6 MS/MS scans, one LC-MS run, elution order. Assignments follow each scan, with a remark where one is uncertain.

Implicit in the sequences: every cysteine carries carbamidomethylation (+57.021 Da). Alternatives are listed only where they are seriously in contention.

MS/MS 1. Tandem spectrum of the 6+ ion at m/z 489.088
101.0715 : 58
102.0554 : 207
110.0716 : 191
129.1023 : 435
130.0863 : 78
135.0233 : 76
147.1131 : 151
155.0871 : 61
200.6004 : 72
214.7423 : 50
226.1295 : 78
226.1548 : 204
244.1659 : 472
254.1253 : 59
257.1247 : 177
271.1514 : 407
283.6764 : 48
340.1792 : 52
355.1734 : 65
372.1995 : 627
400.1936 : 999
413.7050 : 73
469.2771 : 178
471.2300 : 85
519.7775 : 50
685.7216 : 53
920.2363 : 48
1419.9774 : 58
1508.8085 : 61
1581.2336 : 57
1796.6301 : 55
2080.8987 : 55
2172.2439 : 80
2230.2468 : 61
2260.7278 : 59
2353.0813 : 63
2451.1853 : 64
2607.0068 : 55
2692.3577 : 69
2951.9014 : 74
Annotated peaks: 101.07 immonium Q, 102.06 immonium E, 110.07 immonium H, 129.10 y1-H2O, 130.09 y1-NH3, 147.11 y1, 200.60 b3++, 226.15 y2-H2O, 244.17 y2, 254.13 b2-NH3, 257.12 internal QQ, 271.15 b2, 372.20 a3, 400.19 b3, 469.28 y4, 471.23 b4
Best match: RNEAPGSRDLAETNNQHQQALKPQPK isolated at M+2 (prob. 0.60)

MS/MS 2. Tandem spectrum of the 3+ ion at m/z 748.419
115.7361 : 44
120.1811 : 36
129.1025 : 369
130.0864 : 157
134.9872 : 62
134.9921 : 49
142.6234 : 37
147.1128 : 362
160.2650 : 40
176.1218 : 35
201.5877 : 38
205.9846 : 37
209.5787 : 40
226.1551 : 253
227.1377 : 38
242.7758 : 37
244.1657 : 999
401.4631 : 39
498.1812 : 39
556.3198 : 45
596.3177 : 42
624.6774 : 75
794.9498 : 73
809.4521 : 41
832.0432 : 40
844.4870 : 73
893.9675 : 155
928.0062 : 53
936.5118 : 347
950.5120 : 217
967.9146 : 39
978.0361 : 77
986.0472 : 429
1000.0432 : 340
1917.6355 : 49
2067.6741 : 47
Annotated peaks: 129.10 y1-H2O, 130.09 y1-NH3, 147.11 y1, 226.16 y2-H2O, 227.14 y2-NH3, 244.17 y2, 893.97 b16++, 950.51 b17++, 1000.04 b18++
Best match: APDNRETLGHKPRVTNIVPK isolated at M+1 (prob. 0.60)

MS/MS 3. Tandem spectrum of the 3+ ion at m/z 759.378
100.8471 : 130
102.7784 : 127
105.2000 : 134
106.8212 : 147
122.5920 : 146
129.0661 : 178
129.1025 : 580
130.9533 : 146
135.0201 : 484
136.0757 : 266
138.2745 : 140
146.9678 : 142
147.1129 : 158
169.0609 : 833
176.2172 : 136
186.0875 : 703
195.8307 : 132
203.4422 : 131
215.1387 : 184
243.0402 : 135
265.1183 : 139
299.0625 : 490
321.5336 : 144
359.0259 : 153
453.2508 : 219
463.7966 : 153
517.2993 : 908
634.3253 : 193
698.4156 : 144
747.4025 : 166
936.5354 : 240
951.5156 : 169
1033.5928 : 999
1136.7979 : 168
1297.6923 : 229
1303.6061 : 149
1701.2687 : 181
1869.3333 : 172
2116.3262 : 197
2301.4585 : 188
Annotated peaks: 129.10 y1-H2O, 136.08 immonium Y, 147.11 y1, 169.06 b2-NH3, 186.09 b2, 215.14 internal IT, 265.12 internal TY, 517.30 y10++, 936.54 y9, 1033.59 y10, 1297.69 y12
Best match: GQESEYGNITYPPAVRSAHAK isolated at M+1 (prob. 0.90)
Elemental formula: C99H151N29O33; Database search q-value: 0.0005; Taxon: Mus musculus; Order not fixed by the main ion series: G1-Q2, E3-I9, T10-Y11, P13-A20

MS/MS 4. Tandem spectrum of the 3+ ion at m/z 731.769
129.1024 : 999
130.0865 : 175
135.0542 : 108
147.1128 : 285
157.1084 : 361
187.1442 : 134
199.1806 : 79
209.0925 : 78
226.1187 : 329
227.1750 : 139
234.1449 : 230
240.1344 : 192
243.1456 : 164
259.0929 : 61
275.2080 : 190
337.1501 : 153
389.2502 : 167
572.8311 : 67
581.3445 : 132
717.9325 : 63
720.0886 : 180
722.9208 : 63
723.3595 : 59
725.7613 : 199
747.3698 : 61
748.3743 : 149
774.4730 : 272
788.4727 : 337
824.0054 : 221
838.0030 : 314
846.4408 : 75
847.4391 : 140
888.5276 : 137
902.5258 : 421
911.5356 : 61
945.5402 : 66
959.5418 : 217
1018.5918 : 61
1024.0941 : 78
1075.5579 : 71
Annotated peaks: 129.10 y1-H2O, 130.09 y1-NH3, 147.11 y1, 275.21 y2, 389.25 y3, 572.83 b11-NH3++, 581.34 b11++, 722.92 b14-H2O++, 725.76 precursor-NH3+++, 788.47 b15++, 838.00 b16++, 902.53 b17++, 959.54 b18++, 1018.59 y19++
Best match: RPPVLRAGVNTVTTLVENKK isolated at M+1 (prob. 0.90)
Elemental formula: C96H170N30O28; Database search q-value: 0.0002; Order not fixed by the main ion series: P2-T11, V12-L15

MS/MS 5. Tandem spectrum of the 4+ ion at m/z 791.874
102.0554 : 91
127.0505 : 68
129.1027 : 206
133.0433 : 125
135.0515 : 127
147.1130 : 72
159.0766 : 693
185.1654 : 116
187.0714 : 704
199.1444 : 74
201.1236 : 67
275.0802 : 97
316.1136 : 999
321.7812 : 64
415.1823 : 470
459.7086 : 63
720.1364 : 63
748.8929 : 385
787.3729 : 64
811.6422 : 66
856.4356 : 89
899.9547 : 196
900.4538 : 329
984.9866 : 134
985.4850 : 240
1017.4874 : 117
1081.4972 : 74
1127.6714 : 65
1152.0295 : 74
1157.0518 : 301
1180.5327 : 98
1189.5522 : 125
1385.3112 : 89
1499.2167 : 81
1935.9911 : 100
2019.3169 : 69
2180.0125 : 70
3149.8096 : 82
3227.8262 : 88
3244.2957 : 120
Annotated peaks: 102.06 immonium E, 129.10 y1-H2O, 133.04 immonium C(cam), 147.11 y1, 159.08 a2, 187.07 b2, 199.14 internal VV, 275.08 internal CGG, 316.11 b3, 415.18 b4, 748.89 y12++, 787.37 b7, 856.44 y14++, 899.95 y15++, 900.45 y15++ M+1, 1152.03 y20-NH3++, 1180.53 y21-NH3++
Best match: DAEVVLCGGTESM[Oxidation]SQSPYCVRNVRFGTK isolated at M+1 (prob. 0.90)
Elemental formula: C131H211N39O46S3; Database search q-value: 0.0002; Taxon: Mus musculus; Order not fixed by the main ion series: D1-A2, V5-C7, G8-M13, Q15-S16, P17-T27

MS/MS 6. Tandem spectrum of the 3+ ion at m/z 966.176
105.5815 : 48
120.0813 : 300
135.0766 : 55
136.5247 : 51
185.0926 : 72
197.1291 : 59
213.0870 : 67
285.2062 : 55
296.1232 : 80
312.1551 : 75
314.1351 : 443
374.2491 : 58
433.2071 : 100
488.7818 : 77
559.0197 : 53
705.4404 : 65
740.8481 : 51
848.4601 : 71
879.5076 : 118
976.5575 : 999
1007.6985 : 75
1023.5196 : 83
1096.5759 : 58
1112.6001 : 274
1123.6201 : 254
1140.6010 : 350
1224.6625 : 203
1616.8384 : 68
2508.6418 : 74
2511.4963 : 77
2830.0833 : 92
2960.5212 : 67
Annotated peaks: 120.08 immonium F, 185.09 internal PS, 197.13 internal VP, 213.09 b2-H2O, 296.12 internal PTD-H2O, 312.16 b3-H2O, 314.14 internal PTD, 374.25 y3, 433.21 internal TFPS, 488.78 y9++, 705.44 y6, 879.51 y8, 976.56 y9, 1023.52 b10-H2O, 1112.60 a11, 1123.62 y10, 1140.60 b11, 1224.66 y11
Best match: ETVTQRPGATVPTDFATFPSSAFLRAK isolated at M+1 (prob. 0.90)
Elemental formula: C130H203N35O40; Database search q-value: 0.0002; Taxon: Mus musculus; Order not fixed by the main ion series: E1-V11, P12-A16, A22-L24, R25-K27

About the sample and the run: Taxon: Mus musculus. Cleaved with trypsin. Fragmentation used: HCD.